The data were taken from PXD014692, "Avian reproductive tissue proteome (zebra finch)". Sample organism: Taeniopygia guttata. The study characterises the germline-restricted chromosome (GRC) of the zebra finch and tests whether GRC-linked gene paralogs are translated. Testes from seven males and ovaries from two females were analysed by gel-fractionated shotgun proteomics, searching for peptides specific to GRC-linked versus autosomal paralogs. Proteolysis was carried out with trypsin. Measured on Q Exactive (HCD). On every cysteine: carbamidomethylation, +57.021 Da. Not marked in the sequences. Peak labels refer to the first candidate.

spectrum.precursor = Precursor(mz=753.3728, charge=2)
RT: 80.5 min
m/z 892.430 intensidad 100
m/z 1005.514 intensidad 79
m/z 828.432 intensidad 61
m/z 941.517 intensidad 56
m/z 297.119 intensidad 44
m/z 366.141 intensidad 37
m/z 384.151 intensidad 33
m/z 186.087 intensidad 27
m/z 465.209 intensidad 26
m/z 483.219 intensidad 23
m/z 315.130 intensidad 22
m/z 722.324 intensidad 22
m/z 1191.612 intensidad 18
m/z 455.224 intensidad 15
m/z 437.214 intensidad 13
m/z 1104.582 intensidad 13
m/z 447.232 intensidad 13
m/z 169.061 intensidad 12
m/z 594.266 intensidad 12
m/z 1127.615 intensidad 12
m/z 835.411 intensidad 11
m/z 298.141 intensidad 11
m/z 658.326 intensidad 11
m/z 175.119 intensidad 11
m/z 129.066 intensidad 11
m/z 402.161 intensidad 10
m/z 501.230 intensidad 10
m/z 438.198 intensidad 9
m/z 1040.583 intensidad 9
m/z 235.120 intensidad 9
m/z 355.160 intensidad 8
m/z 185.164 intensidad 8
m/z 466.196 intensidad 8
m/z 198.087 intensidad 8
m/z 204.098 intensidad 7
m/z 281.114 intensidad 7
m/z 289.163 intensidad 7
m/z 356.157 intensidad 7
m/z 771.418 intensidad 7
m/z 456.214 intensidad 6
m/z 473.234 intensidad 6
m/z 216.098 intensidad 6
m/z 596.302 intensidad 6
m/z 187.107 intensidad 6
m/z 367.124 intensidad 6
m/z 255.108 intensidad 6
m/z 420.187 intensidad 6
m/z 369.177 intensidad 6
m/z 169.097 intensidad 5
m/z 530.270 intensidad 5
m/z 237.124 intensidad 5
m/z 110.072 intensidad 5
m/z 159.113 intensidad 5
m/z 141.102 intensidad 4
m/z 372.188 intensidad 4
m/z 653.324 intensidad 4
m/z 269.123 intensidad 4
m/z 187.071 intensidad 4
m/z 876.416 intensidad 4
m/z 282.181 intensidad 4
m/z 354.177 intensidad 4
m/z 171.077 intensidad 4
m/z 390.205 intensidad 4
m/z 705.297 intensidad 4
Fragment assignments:
ion	m/z
y1 +R	175.12
y2 +N	289.16
y3 +T	390.21
y4 +G	447.23
y5 +M[Oxidation]	594.27
y6 +Q	722.32
y7 +L	835.41
y8 +G	892.43
y9 +I	1005.51
y10 +V	1104.58
y11 +S	1191.61
b2 +EG	187.07
b3 +Q	315.13
b4 +S	402.16
b5 +V	501.23
y5-CH4SO	530.27
y6-CH4SO	658.33
y6-NH3	705.30
y8-CH4SO	828.43
y9-CH4SO	941.52
y10-CH4SO	1040.58
y11-CH4SO	1127.62
b2-H2O	169.06
b3-H2O	297.12
b4-H2O	384.15
b5-H2O	483.22
b7-H2O	653.32
a5	473.23
internal SV-CO	159.11
internal SV-H2O	169.10
internal GQ	186.09
internal SV	187.11
internal QS-H2O	198.09
internal QS	216.10
internal GQSV	372.19
Call: EGQSVIGLQM[Oxidation]GTNR (99%)
Mods: oxidation on M10
Elemental formula: C60H104N20O23S
Calculated monoisotopic mass: 1504.7304 Da
Intensity explained: 73%
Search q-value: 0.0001
From protein: Transgelin (LOC100229272, A0A674H2J6)
Organism: Taeniopygia guttata
Residues whose order the peaks leave open: E1-G2